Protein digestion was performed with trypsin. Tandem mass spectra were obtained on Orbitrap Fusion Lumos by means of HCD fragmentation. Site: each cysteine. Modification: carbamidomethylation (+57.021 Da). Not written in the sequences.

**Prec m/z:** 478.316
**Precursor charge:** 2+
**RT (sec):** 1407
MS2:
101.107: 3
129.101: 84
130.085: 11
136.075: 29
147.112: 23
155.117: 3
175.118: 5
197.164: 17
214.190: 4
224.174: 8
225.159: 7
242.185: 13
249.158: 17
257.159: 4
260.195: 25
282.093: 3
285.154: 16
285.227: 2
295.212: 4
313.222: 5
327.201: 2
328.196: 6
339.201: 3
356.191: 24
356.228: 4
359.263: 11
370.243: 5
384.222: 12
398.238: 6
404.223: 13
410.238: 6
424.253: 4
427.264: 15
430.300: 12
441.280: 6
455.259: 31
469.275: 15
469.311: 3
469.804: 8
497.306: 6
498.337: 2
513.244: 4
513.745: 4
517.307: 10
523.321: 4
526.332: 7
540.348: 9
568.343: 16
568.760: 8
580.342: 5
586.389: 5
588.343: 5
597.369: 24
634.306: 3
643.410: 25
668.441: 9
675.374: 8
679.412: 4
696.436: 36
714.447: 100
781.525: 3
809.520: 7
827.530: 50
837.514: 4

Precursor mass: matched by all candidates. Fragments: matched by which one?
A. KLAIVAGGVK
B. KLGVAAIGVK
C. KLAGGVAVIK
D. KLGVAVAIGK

Option C. In terms of matched b and y ions, the counts are 7 for A, 7 for B, 16 for C and 6 for D.

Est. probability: 99%
Fragment matches: 101.107 [a(1)+] | 129.101 [y(1)-H2O+] | 130.085 [y(1)-NH3+] | 147.112 [y(1)+] | 214.190 [a(2)+] | 224.174 [b(2)-H2O+] | 225.159 [b(2)-NH3+] | 242.185 [b(2)+] | 260.195 [y(2)+] | 285.154 [int(AGGV)] | 285.227 [a(3)+] | 295.212 [b(3)-H2O+] | 313.222 [b(3)+] | 327.201 [int(GVAV)] | 359.263 [y(3)+] | 370.243 [b(4)+] | 410.238 [b(5)-NH3+] | 427.264 [b(5)+] | 430.300 [y(4)+] | 469.311 [precursor-H2O++] | 469.804 [precursor-NH3++] | 498.337 [a(6)+] | 526.332 [b(6)+] | 580.342 [b(7)-NH3+] | 586.389 [y(6)+] | 597.369 [b(7)+] | 643.410 [y(7)+] | 668.441 [a(8)+] | 679.412 [b(8)-NH3+] | 696.436 [b(8)+] | 714.447 [y(8)+] | 781.525 [a(9)+] | 809.520 [b(9)+] | 827.530 [y(9)+]